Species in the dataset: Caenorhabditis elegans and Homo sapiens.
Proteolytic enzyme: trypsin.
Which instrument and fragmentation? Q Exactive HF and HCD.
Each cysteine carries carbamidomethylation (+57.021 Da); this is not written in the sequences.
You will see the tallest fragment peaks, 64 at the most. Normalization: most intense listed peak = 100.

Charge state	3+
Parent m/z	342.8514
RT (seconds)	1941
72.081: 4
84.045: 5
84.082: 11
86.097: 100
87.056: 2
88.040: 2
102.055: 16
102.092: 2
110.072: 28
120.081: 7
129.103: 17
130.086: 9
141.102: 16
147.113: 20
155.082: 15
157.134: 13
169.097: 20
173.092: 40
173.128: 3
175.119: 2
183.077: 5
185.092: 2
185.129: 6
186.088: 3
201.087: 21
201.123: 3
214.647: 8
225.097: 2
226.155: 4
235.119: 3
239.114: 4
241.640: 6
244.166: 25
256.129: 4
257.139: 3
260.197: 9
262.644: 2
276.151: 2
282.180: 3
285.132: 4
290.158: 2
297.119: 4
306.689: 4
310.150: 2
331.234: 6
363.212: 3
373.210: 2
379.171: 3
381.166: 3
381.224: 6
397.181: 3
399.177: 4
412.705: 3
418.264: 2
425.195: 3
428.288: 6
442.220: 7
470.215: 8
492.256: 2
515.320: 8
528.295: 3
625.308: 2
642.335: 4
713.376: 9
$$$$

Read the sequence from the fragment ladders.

The uncharged mass of the precursor at m/z 342.8514 (3+) is 1025.532 Da.

Series: y; read from: C-terminus; start: water plus a proton (19.018):
y1 147.113: +128.095 = K
y2 244.166: +97.053 = P
y3 381.224: +137.058 = H
y4 528.295: +147.071 = F
y5 642.335: +114.040 = N
y6 713.376: +71.041 = A
Between the last y ion and the whole peptide (MH+): 313.16 = an unread stretch

What the steps support is (313.16 Da)ANFHPK; they leave the rest open.

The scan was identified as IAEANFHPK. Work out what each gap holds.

313.16 = IAE (calculated 313.164)
The whole peptide comes to 1025.529 Da, against 1025.532 measured.

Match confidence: 99%
Fragment assignments: Imm-L/I = 86.097; internal AE-CO = 173.092; Imm-H = 110.072; y2 = 244.166; internal AE = 201.087; y1 = 147.113; y1-H2O = 129.103; Imm-E = 102.055; a2 = 157.134; Imm-K-NH3 = 84.082; y6 = 713.376; y1-NH3 = 130.086; internal ANFH = 470.215; Imm-F = 120.081; b2 = 185.129; y3 = 381.224; Imm-E-H2O = 84.045; internal AE-H2O = 183.077; y5 = 642.335; internal NFH = 399.177; y2-H2O = 226.155; y4 = 528.295; internal HP = 235.119; internal AN = 186.088; y3-H2O = 363.212; y7-H2O^2 = 412.705; Imm-N = 87.056; y5-NH3 = 625.308